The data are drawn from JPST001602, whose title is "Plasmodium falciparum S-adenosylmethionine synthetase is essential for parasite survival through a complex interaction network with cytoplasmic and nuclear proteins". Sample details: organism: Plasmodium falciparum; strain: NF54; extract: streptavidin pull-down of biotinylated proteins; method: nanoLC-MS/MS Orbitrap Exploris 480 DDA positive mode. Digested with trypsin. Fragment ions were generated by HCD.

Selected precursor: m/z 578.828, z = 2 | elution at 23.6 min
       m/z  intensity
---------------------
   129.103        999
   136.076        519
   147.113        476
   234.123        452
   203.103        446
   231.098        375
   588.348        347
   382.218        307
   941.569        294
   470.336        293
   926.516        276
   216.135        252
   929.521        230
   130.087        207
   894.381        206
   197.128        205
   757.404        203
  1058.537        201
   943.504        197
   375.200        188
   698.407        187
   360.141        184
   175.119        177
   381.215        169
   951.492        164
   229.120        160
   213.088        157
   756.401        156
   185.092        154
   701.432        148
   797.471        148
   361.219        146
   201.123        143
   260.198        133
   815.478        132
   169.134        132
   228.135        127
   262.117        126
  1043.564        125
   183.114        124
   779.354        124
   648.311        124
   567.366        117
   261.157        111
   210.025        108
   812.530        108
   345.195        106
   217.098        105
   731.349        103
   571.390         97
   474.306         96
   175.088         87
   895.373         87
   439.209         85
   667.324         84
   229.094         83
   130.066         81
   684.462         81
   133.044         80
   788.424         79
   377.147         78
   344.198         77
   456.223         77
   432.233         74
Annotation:
- 175.12: y1
- 361.22: y3
- 474.31: y4
- 588.35: y5
- 701.43: y6
- 815.48: y7
- 929.52: y8
- 1043.56: y9
- 228.14: b2
- 456.22: b4
- 344.20: y3-NH3
- 797.47: y7-H2O
Candidate peptides:
* INNNINISVR | 0.99
Modifications: none | Formula: C48H85N17O16 | Calculated monoisotopic mass: 1155.6360 Da | Backbone bonds with an ion: 8 of 9 | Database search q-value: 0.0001 | Measured neutral mass: 1155.641 Da | Order not shown by the fragments: S8-V9
Likely also present: NFDMC[Carbamidomethyl]INNK, 2+, precursor 578.25. Ions: y1 147.11, y2 261.16, b2 262.12, y3 375.20, b3 377.15, y6 779.35, y7 894.38